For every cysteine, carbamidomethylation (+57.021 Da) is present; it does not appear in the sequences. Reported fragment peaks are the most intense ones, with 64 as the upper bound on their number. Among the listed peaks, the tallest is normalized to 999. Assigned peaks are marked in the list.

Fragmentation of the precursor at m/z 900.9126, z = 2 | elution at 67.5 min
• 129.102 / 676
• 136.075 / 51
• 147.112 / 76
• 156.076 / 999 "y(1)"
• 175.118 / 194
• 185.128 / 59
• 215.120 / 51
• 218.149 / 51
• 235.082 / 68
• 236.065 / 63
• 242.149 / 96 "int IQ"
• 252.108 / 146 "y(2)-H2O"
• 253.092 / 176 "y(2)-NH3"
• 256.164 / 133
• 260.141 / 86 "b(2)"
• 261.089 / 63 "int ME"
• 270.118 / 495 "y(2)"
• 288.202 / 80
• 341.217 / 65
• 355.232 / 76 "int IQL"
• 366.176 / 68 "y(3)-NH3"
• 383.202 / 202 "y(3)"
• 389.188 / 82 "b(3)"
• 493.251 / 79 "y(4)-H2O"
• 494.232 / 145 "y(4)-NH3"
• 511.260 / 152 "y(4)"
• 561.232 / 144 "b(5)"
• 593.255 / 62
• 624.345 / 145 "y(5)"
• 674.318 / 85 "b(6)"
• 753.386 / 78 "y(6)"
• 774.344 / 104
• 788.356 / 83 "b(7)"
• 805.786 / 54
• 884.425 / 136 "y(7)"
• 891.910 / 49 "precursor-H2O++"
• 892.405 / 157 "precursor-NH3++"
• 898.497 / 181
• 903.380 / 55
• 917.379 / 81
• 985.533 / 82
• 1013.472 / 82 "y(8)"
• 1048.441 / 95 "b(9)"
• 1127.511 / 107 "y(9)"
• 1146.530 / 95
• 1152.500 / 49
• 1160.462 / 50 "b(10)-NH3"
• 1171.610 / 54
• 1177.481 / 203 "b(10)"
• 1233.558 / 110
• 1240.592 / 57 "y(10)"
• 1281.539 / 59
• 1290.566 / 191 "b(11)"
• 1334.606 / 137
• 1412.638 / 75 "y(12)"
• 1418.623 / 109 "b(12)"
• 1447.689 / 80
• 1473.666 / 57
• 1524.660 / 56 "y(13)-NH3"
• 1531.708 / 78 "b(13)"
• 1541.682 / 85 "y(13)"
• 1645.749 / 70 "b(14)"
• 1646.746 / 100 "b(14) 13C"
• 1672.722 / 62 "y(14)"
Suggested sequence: KMEGDLNEMEIQLNH
P(correct): 0.99
Not ruled out: nothing close
Modifications: none; Precursor error: -4.2 ppm; Matched intensity: 65%; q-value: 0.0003; Observed mass: 1799.811 Da; Cleavage: one end was not made by the enzyme

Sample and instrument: The sample was obtained from Mus musculus. Sample conditions: strain: C57BL/6J; material: quadriceps muscle; extract: multiplexed kinase inhibitor bead enrichment. The proteins were cleaved with trypsin. Spectra were recorded on Q Exactive HF using HCD fragmentation.